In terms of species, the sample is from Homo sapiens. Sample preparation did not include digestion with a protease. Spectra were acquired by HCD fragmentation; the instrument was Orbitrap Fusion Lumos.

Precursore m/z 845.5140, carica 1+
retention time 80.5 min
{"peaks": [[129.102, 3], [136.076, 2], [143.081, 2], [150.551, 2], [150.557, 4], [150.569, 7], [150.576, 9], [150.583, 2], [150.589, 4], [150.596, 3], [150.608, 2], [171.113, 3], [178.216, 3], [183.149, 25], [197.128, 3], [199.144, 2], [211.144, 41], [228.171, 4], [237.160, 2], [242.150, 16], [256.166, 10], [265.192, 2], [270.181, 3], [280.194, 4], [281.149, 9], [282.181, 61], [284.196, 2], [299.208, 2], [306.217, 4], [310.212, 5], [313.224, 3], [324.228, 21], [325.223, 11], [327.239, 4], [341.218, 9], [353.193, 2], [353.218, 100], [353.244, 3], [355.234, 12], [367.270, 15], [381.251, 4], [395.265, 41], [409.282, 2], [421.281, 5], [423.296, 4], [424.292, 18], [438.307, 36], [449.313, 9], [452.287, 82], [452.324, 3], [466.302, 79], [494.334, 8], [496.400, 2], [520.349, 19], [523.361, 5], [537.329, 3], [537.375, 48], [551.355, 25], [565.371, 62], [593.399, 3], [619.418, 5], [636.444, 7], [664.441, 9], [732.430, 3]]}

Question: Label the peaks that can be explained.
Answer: 281.15: y2 +VY; 732.43: y7; 211.14: b2 +LP; 324.23: b3 +L; 395.27: b4 +A; 466.30: b5 +A; 565.37: b6 +V; 664.44: b7 +V; 183.15: a2; 367.27: a4; 438.31: a5; 537.38: a6; 636.44: a7; 242.15: internal AAV; 256.17: internal LAA; 270.18: internal AVV; 282.18: internal PLA; 341.22: internal AAVV; 353.22: internal PLAA; 355.23: internal LAAV; 452.29: internal PLAAV; 551.36: internal PLAAVV; 136.08: imm(Y)

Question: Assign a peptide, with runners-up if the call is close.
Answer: LPLAAVVY - confident

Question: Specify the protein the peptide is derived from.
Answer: Lysophosphatidic acid receptor 5 (LPAR5, Q9H1C0), residues 202 to 209.

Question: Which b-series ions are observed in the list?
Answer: b2, b3, b4, b5, b6 and b7.